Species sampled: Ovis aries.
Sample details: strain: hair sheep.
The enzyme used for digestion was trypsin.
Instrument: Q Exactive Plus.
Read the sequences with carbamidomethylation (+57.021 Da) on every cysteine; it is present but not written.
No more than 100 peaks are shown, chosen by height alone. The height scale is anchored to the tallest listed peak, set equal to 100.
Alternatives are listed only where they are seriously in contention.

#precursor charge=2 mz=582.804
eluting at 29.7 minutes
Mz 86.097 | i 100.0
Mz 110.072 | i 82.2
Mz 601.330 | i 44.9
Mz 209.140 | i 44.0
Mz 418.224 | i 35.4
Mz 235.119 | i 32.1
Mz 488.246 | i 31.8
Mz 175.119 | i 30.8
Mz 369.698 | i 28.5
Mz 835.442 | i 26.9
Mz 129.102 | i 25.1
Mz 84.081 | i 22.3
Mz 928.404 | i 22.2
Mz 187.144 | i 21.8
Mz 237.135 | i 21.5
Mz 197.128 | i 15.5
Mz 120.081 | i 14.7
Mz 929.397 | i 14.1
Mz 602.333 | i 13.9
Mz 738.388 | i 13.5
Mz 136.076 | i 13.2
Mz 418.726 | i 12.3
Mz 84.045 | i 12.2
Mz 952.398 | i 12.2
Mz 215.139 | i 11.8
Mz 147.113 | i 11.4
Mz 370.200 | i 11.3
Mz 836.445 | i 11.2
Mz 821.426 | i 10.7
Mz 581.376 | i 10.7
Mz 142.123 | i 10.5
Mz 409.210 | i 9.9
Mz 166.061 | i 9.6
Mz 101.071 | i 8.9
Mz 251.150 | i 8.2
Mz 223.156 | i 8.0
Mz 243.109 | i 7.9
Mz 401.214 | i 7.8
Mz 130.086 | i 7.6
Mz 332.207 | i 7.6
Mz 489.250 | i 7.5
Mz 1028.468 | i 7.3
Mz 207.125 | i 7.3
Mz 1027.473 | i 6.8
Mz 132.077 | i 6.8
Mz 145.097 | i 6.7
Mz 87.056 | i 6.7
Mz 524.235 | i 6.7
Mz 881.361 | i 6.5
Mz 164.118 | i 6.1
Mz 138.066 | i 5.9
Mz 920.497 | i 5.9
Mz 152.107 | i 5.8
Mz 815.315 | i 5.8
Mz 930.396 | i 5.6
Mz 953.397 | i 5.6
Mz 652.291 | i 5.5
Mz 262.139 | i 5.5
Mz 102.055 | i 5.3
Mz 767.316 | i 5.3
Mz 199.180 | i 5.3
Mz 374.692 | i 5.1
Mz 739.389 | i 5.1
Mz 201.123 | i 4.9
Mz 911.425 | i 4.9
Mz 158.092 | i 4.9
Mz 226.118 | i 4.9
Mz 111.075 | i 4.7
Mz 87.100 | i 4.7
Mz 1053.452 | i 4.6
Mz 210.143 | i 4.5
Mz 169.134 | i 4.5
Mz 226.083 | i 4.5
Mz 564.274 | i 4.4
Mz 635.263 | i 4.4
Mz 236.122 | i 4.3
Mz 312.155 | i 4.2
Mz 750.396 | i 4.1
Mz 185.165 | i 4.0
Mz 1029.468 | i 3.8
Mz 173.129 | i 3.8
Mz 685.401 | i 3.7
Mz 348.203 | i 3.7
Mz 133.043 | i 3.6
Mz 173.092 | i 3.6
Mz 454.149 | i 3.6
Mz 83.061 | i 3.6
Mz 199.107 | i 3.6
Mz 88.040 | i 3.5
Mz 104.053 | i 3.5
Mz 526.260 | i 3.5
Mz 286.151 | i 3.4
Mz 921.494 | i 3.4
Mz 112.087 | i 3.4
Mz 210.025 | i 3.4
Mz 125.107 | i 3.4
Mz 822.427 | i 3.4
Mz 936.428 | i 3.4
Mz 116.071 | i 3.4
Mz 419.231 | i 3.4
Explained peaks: imm(E-18) (84.045), imm(L/I) (86.097), imm(L/I) isotope (87.100), imm(D) (88.040), imm(E) (102.055), imm(H) (110.072), imm(H) isotope (111.075), imm(R-17) (112.087), y1-17 (158.092), internal LS-28 (173.129), y1 (175.119), a2 (187.144), b2-18 (197.128), internal LS (201.123), internal PH-28 (207.125), b2 (215.139), internal HL-28 (223.156), internal PH (235.119), internal PH isotope (236.122), internal HL (251.150), y2-18 (286.151), b3-18 (312.155), internal PHL (348.203), y6^2+ (369.698), y6^2+ isotope (370.200), y3 (401.214), b4-18 (409.210), y7^2+ (418.224), y7^2+ isotope (418.726), y7^2+ 2nd isotope (419.231), y4 (488.246), y4 isotope (489.250), y9^2+ (526.260), b5 (564.274), y5 (601.330), y5 isotope (602.333), y6 (738.388), y6 isotope (739.389), y7 (835.442), y7 isotope (836.445)
Ranked matches:
1) ITDPHLSPER, probability 99%
Elemental formula: C50H81N15O17
Theoretical neutral mass: 1163.5935 Da
Intensity explained: 58%
Cleavages seen: 8 of 9
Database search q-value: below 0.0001
Taxon: Ovis aries